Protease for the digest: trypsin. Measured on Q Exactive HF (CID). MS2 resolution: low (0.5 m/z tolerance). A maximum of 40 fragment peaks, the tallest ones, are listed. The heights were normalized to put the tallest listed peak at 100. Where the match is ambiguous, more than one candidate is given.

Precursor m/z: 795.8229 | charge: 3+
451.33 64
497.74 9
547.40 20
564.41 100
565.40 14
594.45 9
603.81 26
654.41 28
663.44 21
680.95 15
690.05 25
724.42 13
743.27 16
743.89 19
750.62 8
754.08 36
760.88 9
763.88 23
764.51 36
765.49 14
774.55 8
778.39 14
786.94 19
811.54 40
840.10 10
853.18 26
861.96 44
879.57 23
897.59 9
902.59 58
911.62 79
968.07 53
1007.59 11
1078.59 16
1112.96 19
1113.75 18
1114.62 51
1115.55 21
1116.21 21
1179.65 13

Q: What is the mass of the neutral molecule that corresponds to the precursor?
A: The calculation (m/z − 1.00728) × 3 returns 2384.447 Da.

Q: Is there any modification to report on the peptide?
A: Yes, a TMTpro tag on the N-terminus, a TMTpro tag on K2 and a TMTpro tag on K13.

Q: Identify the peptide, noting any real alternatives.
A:
* [TMTpro]-QK[TMTpro]EVITAQDTVIK[TMTpro] | 0.99

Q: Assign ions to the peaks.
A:
- 564.41: y(2)
- 911.62: b(11)++
- 451.33: y(1)
- 902.59: b(11)-H2O++
- 968.07: b(12)++
- 861.96: b(10)++
- 811.54: b(9)++
- 764.51: y(4)
- 754.08: b(8)++
- 654.41: b(6)++
- 603.81: b(5)++
- 853.18: b(10)-H2O++
- 690.05: b(7)++
- 879.57: y(5)
- 663.44: y(3)
- 547.40: y(2)-NH3 or b(4)++
- 1078.59: y(7)
- 680.95: b(7)-H2O++
- 765.49: y(4) isotope
- 565.40: y(2) isotope
- 1179.65: y(8)
- 1007.59: y(6)
- 760.88: y(11)++
- 497.74: b(3)++

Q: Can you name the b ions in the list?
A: b3, b5, b6, b7, b8, b9, b10, b11 and b12.